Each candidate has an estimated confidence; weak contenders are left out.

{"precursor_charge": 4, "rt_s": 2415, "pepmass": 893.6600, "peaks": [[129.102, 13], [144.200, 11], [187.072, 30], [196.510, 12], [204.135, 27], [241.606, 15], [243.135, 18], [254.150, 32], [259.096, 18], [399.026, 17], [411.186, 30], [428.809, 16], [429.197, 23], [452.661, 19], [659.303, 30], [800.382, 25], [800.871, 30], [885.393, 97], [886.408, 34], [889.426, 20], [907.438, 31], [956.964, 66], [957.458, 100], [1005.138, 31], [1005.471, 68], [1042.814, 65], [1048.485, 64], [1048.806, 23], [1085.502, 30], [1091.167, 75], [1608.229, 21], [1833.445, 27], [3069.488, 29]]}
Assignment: EGIEEEDQEEDKNIVVDDITEQKPEPQDDGK as its M+1 isotope [fairly confident]
Mods: none
Elemental formula: C147H232N38O65
Monoisotopic mass: 3569.6017 Da
Explained intensity: 59%
Assigned peaks:
y1-H2O 129.102
b2 187.072
y2 204.135
internal-IE 243.135
internal-EE 259.096
b4-H2O 411.186
b4 429.197
y6 659.303
y14 2+ 800.382
y8 885.393
y16 2+ 907.438
y17 2+ 956.964
y17 2+ isotope 957.458
y26 3+ 1005.138
y26 3+ isotope 1005.471
y28 3+ 1091.167

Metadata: The sample analysed here came from Homo sapiens. Digestion protease: trypsin. Peptide fragmentation: HCD.